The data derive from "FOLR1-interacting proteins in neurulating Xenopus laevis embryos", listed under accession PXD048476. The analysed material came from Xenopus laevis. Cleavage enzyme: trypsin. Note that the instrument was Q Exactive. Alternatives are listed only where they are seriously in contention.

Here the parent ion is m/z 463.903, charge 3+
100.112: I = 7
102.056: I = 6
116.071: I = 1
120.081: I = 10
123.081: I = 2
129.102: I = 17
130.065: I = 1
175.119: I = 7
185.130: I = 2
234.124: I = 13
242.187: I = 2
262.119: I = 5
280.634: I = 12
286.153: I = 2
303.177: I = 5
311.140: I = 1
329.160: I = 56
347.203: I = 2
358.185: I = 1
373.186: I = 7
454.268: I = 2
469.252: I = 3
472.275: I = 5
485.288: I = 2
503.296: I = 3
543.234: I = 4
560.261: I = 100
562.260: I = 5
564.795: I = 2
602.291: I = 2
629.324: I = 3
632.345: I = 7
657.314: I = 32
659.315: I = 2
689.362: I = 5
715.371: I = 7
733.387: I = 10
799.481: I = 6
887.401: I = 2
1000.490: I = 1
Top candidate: NFKIETPPC[Carbamidomethyl]QR, probability 0.99
Monoisotopic mass: 1388.6871 Da; Intensity explained: 83%; Precursor neutral mass: 1388.687 Da; Order not shown by the fragments: N1-F2, P8-C9
Annotation:
* 175.119 = y(1)
* 303.177 = y(2)
* 560.261 = y(4)
* 280.634 = y(4)++
* 657.314 = y(5)
* 329.160 = y(5)++
* 887.401 = y(7)
* 1000.490 = y(8)
* 564.795 = y(9)++
* 262.119 = b(2)
* 503.296 = b(4)
* 632.345 = b(5)
* 733.387 = b(6)
* 286.153 = y(2)-NH3
* 543.234 = y(4)-NH3
* 629.324 = y(10)-H2O++
* 373.186 = b(3)-NH3
* 485.288 = b(4)-H2O
* 715.371 = b(6)-H2O
* 234.124 = a(2)
* 242.187 = int(KI)
* 472.275 = int(KIET)
* 102.056 = immonium E
* 120.081 = immonium F